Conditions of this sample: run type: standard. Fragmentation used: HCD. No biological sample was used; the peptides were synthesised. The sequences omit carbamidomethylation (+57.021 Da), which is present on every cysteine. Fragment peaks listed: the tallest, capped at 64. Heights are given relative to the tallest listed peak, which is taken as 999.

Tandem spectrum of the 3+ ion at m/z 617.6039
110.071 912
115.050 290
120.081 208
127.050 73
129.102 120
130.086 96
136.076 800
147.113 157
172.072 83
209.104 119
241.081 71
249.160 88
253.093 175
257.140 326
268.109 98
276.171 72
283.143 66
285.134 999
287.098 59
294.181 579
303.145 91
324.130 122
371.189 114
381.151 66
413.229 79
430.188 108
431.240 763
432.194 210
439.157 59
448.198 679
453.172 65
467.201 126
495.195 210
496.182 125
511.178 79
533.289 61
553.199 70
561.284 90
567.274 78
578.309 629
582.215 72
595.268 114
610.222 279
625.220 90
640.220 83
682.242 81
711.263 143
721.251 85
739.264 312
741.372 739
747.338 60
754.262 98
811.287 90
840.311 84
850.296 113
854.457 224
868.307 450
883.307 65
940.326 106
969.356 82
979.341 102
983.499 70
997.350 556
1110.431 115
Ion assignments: 147.11 y1, 294.18 y2, 431.24 y3, 578.31 y4, 741.37 y5, 371.19 y5^2, 854.46 y6, 983.50 y7, 747.34 y11^2, 115.05 b2, 172.07 b3, 287.10 b4, 495.20 b6, 610.22 b7, 739.26 b8, 868.31 b9, 997.35 b10, 1110.43 b11, 129.10 y1-H2O, 130.09 y1-NH3, 276.17 y2-H2O, 413.23 y3-H2O, 561.28 y4-NH3, 721.25 b8-H2O, 850.30 b9-H2O, 979.34 b10-H2O, 467.20 a6, 840.31 a9, 969.36 a10, 209.10 int(AH), 253.09 int(HD), 257.14 int(FH-CO), 285.13 int(FH), 324.13 int(DAH), 381.15 int(GDAH), 439.16 int(DAHD), 448.20 int(YFH), 453.17 int(AHDE), 511.18 int(HDEE), 595.27 int(YFHF), 110.07 imm. H, 120.08 imm. F, 136.08 imm. Y
Proposed peptides:
1. GGGDAHDEEELYFHFK	99%
Modifications: none
Explained intensity: 85%
Cleavages seen: 14 of 15